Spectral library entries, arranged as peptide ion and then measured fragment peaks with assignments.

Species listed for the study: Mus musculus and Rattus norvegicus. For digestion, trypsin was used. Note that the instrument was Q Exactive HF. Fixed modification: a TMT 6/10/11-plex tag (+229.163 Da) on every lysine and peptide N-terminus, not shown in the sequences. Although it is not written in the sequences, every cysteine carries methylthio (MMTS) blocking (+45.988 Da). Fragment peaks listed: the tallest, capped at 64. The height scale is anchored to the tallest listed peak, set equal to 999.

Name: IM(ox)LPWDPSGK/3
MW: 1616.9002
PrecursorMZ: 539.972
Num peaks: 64
120.080 22
125.070 62
157.096 93 int PS-CO
159.091 70 immonium W
167.081 29 int PS-H2O
173.149 36
176.159 26
185.091 107 int PS
186.151 38
188.159 47
195.075 24
213.086 27 int DP
229.165 22
230.169 736 intact tag
245.647 52
247.195 30
256.143 132 int PW-CO
270.106 23
282.107 31
284.137 93 int PW
309.192 417 y_4++
315.257 363 a_1
342.248 27
342.268 50
343.252 673 b_1
350.715 27
366.706 22 y_5++
376.273 124 y_1
382.299 76
398.294 81
399.163 310 int PWD
399.265 33
425.284 22
426.289 400 b_2-CH4SO
433.294 474 y_2
469.267 35
489.285 24
490.286 679 b_2
502.316 62 y_3-H2O
511.378 119
518.348 34
519.324 33
520.326 851 y_3
530.310 142
543.330 56
575.375 267 a_3
599.368 83 y_4-H2O
602.368 32
603.370 695 b_3
616.376 50
617.378 999 y_4
656.415 29
714.393 22 y_5-H2O
732.404 95 y_5
769.500 22
794.509 25
808.476 41
822.503 22 b_5-CH4SO
840.530 18
858.505 45 a_5
872.467 57
886.499 45 b_5
937.529 231 b_6-CH4SO
1001.526 202 b_6
Confidence: near certain, 99%